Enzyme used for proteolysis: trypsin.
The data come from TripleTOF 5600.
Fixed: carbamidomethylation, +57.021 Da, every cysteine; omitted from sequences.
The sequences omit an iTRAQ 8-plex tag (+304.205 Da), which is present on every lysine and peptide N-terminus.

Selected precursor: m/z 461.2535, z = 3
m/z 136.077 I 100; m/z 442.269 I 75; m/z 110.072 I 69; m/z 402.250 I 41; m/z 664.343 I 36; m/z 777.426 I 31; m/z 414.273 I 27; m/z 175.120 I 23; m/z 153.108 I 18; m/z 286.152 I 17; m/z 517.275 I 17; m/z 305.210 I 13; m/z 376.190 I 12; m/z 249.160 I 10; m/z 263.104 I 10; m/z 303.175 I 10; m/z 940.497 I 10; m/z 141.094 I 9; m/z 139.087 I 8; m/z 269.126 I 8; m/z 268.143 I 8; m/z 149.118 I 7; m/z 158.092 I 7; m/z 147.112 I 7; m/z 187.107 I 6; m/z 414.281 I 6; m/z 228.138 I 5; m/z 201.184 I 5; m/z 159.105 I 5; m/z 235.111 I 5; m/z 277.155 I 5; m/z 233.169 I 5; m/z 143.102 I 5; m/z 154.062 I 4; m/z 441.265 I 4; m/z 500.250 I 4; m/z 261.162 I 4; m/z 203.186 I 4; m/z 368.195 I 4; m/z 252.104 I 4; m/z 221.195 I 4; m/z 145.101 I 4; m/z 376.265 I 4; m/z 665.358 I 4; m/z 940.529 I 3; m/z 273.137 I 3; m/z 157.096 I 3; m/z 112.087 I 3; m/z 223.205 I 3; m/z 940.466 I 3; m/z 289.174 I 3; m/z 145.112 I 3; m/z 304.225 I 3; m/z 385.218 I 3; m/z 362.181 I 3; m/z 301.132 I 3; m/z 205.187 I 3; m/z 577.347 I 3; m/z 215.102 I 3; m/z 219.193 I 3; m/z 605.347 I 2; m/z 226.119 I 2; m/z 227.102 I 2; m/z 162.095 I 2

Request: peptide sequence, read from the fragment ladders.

Precursor m/z 461.2535 at 3+ works out to 1380.739 Da neutral mass.

The y-ion series, read from the C-terminus, with a start of 19.018 (water plus a proton):
y1 175.120: +156.102 = R
y2 303.175: +128.055 = Q
y3 402.250: +99.075 = V
y4 517.275: +115.025 = D
y5 664.343: +147.068 = F
y6 777.426: +113.083 = L/I
y7 940.497: +163.071 = Y
Between the last y ion and the whole peptide (MH+): 441.25 = H with the terminal +304.21

b ladder, read from the N-terminal end, beginning with a proton (1.007):
b1 442.269: +441.262 = H with the terminal +304.21
b2 605.347: +163.078 = Y

Matched to HYLFDVQR, 1380.746 Da calc. These steps cannot tell L from I.

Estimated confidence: very high
Fragment assignments:
m/z 110.072: H immonium
m/z 112.087: R-NH3 immonium
m/z 136.077: Y immonium
m/z 158.092: y1-NH3
m/z 175.120: y1
m/z 187.107: int DV-CO
m/z 215.102: int DV
m/z 235.111: int FD-CO
m/z 249.160: int YL-CO
m/z 261.162: int LF
m/z 263.104: int FD
m/z 277.155: int YL
m/z 286.152: y2-NH3
m/z 303.175: y2
m/z 376.190: int LFD
m/z 385.218: y3-NH3
m/z 402.250: y3
m/z 414.273: a1
m/z 442.269: b1
m/z 500.250: y4-NH3
m/z 517.275: y4
m/z 577.347: a2
m/z 605.347: b2
m/z 664.343: y5
m/z 777.426: y6
m/z 940.497: y7